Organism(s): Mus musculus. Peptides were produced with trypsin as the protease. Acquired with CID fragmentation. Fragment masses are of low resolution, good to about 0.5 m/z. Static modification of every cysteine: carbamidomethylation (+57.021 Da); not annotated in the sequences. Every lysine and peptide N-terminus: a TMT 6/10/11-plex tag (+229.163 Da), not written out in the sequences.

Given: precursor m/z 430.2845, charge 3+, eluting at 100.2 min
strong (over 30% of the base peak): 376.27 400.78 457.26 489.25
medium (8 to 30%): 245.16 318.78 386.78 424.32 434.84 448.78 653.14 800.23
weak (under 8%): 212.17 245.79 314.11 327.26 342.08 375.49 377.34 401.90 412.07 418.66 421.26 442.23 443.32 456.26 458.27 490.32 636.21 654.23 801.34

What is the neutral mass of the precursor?
The calculation (m/z − 1.00728) × 3 returns 1287.832 Da.

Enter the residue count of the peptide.
The peptide has 7 residues.

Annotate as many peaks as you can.
376.27 y1 +K, 489.25 y2 +I, 245.16 y2 2+, 375.49 y4 2+ +NF, 442.23 b2 +IV, 653.14 b4 +PN, 327.26 b4 2+, 800.23 b5 +F, 400.78 b5 2+, 457.26 b6 2+ +I, 448.78 b6-H2O 2+ or b6-NH3 2+, 377.34 y1 isotope, 490.32 y2 isotope, 654.23 b4 isotope, 801.34 b5 isotope

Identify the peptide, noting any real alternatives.
1) IVPNFIK (confidence 0.98)